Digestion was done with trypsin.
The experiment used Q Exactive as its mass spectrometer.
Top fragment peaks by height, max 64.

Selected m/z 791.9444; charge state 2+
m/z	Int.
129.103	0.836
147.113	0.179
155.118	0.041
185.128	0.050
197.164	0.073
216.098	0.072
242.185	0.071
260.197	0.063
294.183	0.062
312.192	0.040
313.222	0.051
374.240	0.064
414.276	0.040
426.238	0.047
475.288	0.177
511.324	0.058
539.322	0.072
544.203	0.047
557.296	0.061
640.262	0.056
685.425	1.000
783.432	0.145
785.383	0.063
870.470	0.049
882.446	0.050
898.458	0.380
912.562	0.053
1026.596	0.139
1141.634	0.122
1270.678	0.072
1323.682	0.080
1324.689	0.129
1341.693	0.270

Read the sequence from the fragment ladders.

The precursor ion (m/z 791.9444, charge 2+) has a neutral mass of 1581.874 Da.

y series, read from the C-terminus, starting from water plus a proton (19.018):
y1 147.113: +128.095 = K
y2 260.197: +113.084 = L/I
y3 374.240: +114.043 = N
y4 475.288: +101.048 = T
y6 685.425: +210.137 = maybe L/I + P; order not shown
y8 912.562: +227.137 = maybe A + R, or L/I + N, or Q + V; order not shown
y9 1026.596: +114.034 = N
y10 1141.634: +115.038 = D
y11 1270.678: +129.044 = E
The whole peptide (MH+) lies 312.20 above the last y ion, matching maybe R + R

b ions read from the N-terminal end; the starting point is a proton (1.007):
b2 242.185: +241.178 = maybe K + L/I; order not shown
b3 313.222: +71.037 = A
b5 557.296: +244.074 = maybe D + E, or M(+15.99) + P; order not shown
b7 785.383: +228.087 = maybe M + P, or N + N; order not shown
b8 898.458: +113.075 = L/I
b? 1323.682: +425.224 = a stretch of undetermined residues
Step from the final b ion to the whole peptide (MH+ - H2O): 241.19 = maybe K + L/I; order not shown

The complement of y 912.562 lies 114.06 from b 785.383: N

These steps get as far as [241.178]AEDNNL[210.137]TNLK, leaving the gaps open. L is written for L/I.

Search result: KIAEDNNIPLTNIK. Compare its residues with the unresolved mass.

241.178 = KI (calculated 241.179)
210.137 = PL (calculated 210.137)
The whole peptide comes to 1581.873 Da, against 1581.874 measured.

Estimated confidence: almost certain
Peak assignments:
147.11,y1 +K
260.20,y2 +I
374.24,y3 +N
475.29,y4 +T
685.43,y6 +PL
912.56,y8 +NI
1026.60,y9 +N
1141.63,y10 +D
1270.68,y11 +E
1341.69,y12 +A
242.19,b2 +KI
313.22,b3 +A
557.30,b5 +ED
785.38,b7 +NN
898.46,b8 +I
1323.68,b12
129.10,y1-18
1324.69,y12-17
870.47,a8
783.43,parent-17^2+
185.13,internal IA
216.10,internal TN
294.18,internal PLT-18
312.19,internal PLT
426.24,internal PLTN
539.32,internal PLTNI